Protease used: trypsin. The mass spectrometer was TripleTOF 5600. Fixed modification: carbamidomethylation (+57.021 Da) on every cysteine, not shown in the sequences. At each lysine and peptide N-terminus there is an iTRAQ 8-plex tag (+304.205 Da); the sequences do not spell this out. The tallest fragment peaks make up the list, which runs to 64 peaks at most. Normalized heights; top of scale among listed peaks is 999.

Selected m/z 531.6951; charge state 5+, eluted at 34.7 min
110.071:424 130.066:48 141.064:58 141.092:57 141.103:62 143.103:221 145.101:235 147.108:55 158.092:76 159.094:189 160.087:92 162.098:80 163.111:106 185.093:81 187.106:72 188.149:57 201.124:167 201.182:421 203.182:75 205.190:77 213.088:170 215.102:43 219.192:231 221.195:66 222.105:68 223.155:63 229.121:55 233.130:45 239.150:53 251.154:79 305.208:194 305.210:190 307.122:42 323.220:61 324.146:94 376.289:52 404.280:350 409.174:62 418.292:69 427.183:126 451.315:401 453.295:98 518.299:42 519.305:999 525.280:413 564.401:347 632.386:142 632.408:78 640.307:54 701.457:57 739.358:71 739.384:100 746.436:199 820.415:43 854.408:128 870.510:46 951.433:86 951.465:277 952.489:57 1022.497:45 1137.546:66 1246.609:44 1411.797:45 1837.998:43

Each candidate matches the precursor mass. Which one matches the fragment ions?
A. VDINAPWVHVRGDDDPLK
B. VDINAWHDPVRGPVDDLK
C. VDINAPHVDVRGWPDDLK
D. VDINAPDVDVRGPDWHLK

The answer is D. Match counts for b and y ions: 7 for A, 7 for B, 7 for C and 9 for D.

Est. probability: 99%
Peaks accounted for: Imm-H 110.071; Imm-W 159.094; whole tag 305.210; a1 376.289; b1 404.280; int. PDVD 427.183; y1 451.315; b2 519.305; y2 564.401; b3 632.386; y3 701.457; b4 746.436; y4-NH3 870.510; y9 1411.797; y13 1837.998